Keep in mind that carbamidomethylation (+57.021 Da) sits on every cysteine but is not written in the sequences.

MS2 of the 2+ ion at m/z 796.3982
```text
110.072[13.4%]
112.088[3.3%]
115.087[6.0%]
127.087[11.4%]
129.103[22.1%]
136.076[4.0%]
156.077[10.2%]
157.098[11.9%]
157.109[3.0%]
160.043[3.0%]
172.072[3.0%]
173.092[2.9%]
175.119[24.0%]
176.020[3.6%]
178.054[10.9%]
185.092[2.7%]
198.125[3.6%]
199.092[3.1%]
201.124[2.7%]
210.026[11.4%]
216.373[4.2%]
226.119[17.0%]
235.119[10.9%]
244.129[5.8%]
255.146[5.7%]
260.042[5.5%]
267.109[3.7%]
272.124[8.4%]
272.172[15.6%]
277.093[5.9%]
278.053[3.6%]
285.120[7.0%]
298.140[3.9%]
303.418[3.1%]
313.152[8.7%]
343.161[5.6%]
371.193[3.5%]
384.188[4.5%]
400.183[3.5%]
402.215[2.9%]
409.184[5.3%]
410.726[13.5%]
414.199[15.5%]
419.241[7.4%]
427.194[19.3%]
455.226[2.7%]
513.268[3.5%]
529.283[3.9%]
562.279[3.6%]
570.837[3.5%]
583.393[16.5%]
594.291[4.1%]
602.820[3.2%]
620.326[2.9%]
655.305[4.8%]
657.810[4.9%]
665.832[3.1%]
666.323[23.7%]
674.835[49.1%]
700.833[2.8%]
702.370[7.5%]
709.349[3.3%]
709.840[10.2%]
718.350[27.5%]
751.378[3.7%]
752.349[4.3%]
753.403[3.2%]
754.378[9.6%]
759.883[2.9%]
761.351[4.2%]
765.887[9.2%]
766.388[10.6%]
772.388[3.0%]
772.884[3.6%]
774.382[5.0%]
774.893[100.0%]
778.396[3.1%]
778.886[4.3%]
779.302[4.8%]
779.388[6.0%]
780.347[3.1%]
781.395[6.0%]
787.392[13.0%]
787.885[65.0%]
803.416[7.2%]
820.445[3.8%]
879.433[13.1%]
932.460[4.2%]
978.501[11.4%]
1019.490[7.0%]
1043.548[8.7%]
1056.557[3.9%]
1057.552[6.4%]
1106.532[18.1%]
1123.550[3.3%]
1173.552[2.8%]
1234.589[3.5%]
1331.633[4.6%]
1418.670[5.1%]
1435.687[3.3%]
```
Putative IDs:
* [+43.0058]-ISPQSSETGSRFPR - highly likely
Calculated mass: 1590.7750 Da
Precursor mass error: +4.3 ppm
Matched intensity: 46%
Bonds covered: 7 of 13
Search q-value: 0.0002
Source protein: histidine kinase (NITINOP_1175, A0A0S4KUP7)
Organism: Candidatus Nitrospira
Neutral mass: 1590.782 Da
Order not fixed by the main ion series: P3-Q4, S5-E7, T8-R11
Identified fragments: imm(R-NH3) (112.088) | a1 (129.103) | b1 (157.098) | y1-H2O (157.109) | y1 (175.119) | SP internal (185.092) | b2-H2O (226.119) | b2 (244.129) | y2-NH3 (255.146) | y2 (272.172) | SPQ internal (313.152) | SPQS internal (400.183) | y3-NH3 (402.215) | y7++ (410.726) | y3 (419.241) | y10++ (562.279) | y12-H2O++ (665.832) | y12-NH3++ (666.323) | y12++ (674.835) | b13-NH3++ (700.833) | y6-NH3 (702.370) | y13-NH3++ (709.840) | y13++ (718.350) | p-H2O++ (787.392) | p-NH3++ (787.885) | y7-NH3 (803.416) | y7 (820.445) | y8-NH3 (932.460) | y9-NH3 (1019.490) | y10-NH3 (1106.532) | y10 (1123.550) | b11 (1173.552) | y11-NH3 (1234.589) | y12-NH3 (1331.633) | y13-NH3 (1418.670) | y13 (1435.687)

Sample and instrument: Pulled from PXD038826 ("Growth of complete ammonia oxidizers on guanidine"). Species sampled: Candidatus Nitrospira inopinata. Proteomics of the comammox bacterium Nitrospira inopinata grown on guanidine or ammonium as sole substrate. The design compares protein expression between the two substrate treatments, with replicate cultures. The peptides come from proteins digested with trypsin. The peptide ions were fragmented by HCD; the mass spectrometer was Q Exactive HF.